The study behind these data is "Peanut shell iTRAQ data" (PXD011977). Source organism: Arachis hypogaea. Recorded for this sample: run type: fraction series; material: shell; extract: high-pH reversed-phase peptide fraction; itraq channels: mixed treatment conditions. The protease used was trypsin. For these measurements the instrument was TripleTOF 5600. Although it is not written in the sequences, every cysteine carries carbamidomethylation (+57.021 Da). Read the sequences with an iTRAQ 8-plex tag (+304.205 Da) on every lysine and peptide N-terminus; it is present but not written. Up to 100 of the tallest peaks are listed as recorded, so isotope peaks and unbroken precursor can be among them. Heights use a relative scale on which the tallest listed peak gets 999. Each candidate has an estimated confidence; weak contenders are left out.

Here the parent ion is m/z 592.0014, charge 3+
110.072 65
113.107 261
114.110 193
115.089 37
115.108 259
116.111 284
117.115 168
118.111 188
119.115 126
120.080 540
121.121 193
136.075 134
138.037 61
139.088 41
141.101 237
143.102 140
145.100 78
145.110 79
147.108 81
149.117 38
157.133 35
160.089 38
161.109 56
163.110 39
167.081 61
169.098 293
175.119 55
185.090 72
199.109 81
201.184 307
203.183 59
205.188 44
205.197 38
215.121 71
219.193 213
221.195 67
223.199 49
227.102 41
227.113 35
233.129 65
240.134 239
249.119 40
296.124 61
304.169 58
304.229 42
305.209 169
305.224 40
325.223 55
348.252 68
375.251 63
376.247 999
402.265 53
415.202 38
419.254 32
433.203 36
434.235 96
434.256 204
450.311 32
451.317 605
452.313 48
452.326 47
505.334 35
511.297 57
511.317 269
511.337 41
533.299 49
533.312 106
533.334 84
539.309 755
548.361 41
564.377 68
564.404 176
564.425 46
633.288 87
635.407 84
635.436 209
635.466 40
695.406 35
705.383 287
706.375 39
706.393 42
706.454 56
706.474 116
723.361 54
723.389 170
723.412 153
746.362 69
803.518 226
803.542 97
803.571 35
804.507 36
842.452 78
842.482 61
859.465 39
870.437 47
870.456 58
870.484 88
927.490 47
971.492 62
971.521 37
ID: AYPSFTPAAIK 99%
Formula: C70[13C]14H132N18[15N]2O21
Share of listed intensity explained: 58%
Cleavages seen: 9 of 10
Order taken from the database: P3-S4
Interpreted peaks:
reporter 113.107
reporter 114.110
reporter 115.108
reporter 116.111
reporter 117.115
reporter 118.111
reporter 119.115
reporter 121.121
imm(Y) 136.075
int PA-CO 141.101
int PS-H2O 167.081
int PA 169.098
int PS 185.090
int PAA 240.134
tag ion 305.209
a1 348.252
b1 376.247
y5++ 402.265
int PSFT 433.203
y1 451.317
a2 511.317
b2 539.309
y2 564.404
y3 635.436
b4-H2O 705.383
b4-H2O isotope 706.393
y4 706.474
b4 723.389
y5 803.518
b5 870.456
b6 971.521